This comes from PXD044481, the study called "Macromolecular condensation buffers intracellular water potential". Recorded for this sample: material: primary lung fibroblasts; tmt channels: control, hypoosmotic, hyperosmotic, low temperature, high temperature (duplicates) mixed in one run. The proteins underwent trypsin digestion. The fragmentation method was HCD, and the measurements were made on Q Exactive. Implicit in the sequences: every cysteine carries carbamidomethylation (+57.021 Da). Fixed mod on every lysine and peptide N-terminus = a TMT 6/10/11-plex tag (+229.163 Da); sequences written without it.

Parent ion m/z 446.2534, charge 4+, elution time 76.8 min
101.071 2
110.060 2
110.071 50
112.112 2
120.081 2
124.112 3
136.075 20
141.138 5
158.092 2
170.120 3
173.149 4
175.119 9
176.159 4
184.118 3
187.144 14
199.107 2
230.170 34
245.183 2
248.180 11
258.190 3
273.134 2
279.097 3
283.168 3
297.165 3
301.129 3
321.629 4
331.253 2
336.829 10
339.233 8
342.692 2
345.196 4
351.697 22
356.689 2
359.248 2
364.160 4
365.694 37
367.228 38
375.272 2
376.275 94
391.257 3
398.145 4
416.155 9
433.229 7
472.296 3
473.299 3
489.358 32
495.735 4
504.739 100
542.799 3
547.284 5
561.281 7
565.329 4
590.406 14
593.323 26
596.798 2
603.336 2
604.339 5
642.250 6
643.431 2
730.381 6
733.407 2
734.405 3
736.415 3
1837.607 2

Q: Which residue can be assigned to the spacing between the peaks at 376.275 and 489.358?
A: The spacing of 113.083 matches leucine or isoleucine (L/I), whose residue mass is 113.084.

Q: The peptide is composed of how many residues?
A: 11 residues long.

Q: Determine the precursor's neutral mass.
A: 1780.984 Da, found by subtracting 1.00728 from the m/z and multiplying the difference by 4.

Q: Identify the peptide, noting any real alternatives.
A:
1. HPEHYDLATLK [confident]

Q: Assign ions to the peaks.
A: [(110.071, "imm(H)"), (136.075, "imm(Y)"), (184.118, "b1^2"), (230.170, "whole tag"), (245.183, "y2^2"), (273.134, "int HY-28"), (279.097, "int YD"), (297.165, "b3^2"), (301.129, "int HY"), (336.829, "b6^3"), (339.233, "a1"), (356.689, "b4-18^2"), (359.248, "y1-17"), (364.160, "int PEH"), (365.694, "b4^2"), (367.228, "b1"), (376.275, "y1"), (416.155, "int HYD"), (489.358, "y2"), (495.735, "b6-18^2"), (504.739, "b6^2"), (561.281, "b7^2"), (565.329, "a3"), (590.406, "y3"), (593.323, "b3"), (596.798, "b8^2"), (642.250, "int PEHYD"), (643.431, "y4-18"), (730.381, "b4")]

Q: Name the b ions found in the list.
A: b1, b3, b4, b6, b7 and b8.

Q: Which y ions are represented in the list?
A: y1, y2 and y3.